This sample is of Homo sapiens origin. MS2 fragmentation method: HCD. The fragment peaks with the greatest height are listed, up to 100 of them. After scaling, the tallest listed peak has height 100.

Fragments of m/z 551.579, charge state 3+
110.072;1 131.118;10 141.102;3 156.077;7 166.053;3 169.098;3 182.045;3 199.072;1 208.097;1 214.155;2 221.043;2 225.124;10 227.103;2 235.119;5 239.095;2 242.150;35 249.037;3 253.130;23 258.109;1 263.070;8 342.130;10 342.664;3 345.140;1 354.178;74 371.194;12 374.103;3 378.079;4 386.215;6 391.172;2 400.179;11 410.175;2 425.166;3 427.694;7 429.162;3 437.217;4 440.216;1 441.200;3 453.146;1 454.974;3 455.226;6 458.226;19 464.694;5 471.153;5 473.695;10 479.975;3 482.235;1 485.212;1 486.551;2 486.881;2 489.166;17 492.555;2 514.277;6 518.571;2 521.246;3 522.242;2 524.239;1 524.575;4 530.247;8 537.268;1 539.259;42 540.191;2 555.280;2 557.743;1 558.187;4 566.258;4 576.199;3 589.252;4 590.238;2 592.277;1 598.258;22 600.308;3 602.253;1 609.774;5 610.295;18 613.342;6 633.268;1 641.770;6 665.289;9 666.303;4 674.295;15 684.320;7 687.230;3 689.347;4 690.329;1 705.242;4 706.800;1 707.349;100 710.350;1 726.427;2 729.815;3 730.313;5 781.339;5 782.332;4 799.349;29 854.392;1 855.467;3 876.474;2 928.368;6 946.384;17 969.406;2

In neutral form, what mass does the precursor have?
The calculation (m/z − 1.00728) × 3 returns 1651.715 Da.

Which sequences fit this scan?
LQESPEDM[+15.9949]PAGQTPH (0.99)

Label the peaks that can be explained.
* 156.077 = y1
* 253.130 = y2
* 354.178 = y3
* 482.235 = y4
* 539.259 = y5
* 610.295 = y6
* 707.349 = y7
* 854.392 = y8
* 427.694 = y8 2+
* 969.406 = y9
* 485.212 = y9 2+
* 598.258 = y11 2+
* 641.770 = y12 2+
* 242.150 = b2
* 371.194 = b3
* 458.226 = b4
* 555.280 = b5
* 684.320 = b6
* 799.349 = b7
* 946.384 = b8
* 235.119 = y2-H2O
* 521.246 = y5-H2O
* 566.258 = y11-CH4SO 2+
* 589.252 = y11-H2O 2+
* 609.774 = y12-CH4SO 2+
* 225.124 = b2-NH3
* 440.216 = b4-H2O
* 441.200 = b4-NH3
* 537.268 = b5-H2O
* 781.339 = b7-H2O
* 928.368 = b8-H2O
* 214.155 = a2
* 530.247 = precursor-CH4SO 3+
* 141.102 = int PA-CO
* 169.098 = int PA
* 227.103 = int PE
* 258.109 = int QE
* 263.070 = int DM[+15.9949]
* 342.130 = int PED
* 345.140 = int QES
* 429.162 = int SPED
* 455.226 = int PAGQT
* 489.166 = int PEDM[+15.9949]
* 110.072 = immonium H

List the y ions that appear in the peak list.
y1, y2, y3, y4, y5, y6, y7, y8, y9, y11 and y12.

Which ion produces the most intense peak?
Assignment for m/z 707.349: y7, i.e. the last 7 residues (PAGQTPH), charge 1+.

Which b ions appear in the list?
b2, b3, b4, b5, b6, b7 and b8.